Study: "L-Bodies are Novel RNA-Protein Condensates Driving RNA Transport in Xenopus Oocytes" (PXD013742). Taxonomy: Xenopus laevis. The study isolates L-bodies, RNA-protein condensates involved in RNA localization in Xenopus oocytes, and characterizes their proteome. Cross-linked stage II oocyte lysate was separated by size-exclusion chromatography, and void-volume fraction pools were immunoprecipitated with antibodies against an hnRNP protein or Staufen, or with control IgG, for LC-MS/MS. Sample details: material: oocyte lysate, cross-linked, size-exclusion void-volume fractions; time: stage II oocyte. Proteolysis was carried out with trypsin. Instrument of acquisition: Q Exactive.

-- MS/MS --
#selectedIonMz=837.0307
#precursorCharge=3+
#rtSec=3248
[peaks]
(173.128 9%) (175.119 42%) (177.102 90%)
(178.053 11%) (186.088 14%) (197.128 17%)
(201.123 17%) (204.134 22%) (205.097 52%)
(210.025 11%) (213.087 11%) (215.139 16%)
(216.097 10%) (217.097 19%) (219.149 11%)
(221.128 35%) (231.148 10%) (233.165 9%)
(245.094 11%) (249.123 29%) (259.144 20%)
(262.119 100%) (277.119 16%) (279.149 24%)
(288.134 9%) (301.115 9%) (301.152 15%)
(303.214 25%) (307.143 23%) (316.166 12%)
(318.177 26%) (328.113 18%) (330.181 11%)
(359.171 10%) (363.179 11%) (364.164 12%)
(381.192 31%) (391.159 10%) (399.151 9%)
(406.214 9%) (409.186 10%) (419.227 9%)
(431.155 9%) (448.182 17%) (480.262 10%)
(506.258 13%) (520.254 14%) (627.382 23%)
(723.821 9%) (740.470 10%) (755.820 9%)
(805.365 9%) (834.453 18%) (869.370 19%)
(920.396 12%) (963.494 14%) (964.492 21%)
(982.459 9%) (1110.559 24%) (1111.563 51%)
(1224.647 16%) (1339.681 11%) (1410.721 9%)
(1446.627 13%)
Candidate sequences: {"GFGFVTFENPDDAKDAMM[Oxidation]AMNGK": 0.50, "GFGFVTFENPDDAKDAM[Oxidation]MAMNGK": 0.40}
Neutral mass: 2508.070 Da
Peak assignments for the first candidate:
mz,ion
177.10,a2
204.13,y2
205.10,b2
262.12,b3
301.15,y3-NH3
318.18,y3
328.11,internal-PDD
381.19,a4
391.16,y7-NH3^2
399.15,internal-PDDA
409.19,b4
520.25,y5
723.82,y14-CH4SO^2
755.82,y14^2
805.37,y8-CH4SO
869.37,y8
920.40,y9-CH4SO
1446.63,y14-CH4SO
Probable co-eluting peptide: FNADIFESMLAEKR/2 at m/z 835.91, with y1 175.12, y2 303.21, b4 448.18, y7 834.45, y8 963.49, y9 1110.56